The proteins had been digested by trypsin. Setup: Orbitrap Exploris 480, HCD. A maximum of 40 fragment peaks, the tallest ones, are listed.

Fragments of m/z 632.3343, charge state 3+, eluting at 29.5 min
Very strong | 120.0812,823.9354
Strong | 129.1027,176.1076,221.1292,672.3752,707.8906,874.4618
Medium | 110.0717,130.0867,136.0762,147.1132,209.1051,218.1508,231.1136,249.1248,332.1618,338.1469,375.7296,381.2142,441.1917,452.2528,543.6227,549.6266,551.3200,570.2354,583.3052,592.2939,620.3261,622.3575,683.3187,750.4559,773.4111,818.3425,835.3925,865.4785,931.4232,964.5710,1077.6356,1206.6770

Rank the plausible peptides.
1. FTTMAHEIVDKAVAYAK - high, 99%

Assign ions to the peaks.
{"Imm-F": 120.0812, "y15^2": 823.9354, "a2": 221.1292, "y16^2": 874.4618, "y1-H2O": 129.1027, "y12^2": 672.3752, "y13^2": 707.8906, "y14^2": 773.4111, "b2": 249.1248, "y8": 865.4785, "y6": 622.3575, "y1": 147.1132, "y4": 452.2528, "b3-H2O": 332.1618, "y10": 1077.6356, "y2": 218.1508, "b2-H2O": 231.1136, "y11": 1206.6770, "y3": 381.2142, "y5": 551.3200, "y1-NH3": 130.0867, "Imm-H": 110.0717, "y7": 750.4559, "Imm-Y": 136.0762, "y15^3": 549.6266, "y16^3": 583.3052, "internal TMAH": 441.1917, "y7^2": 375.7296, "internal AHE": 338.1469, "internal AH": 209.1051}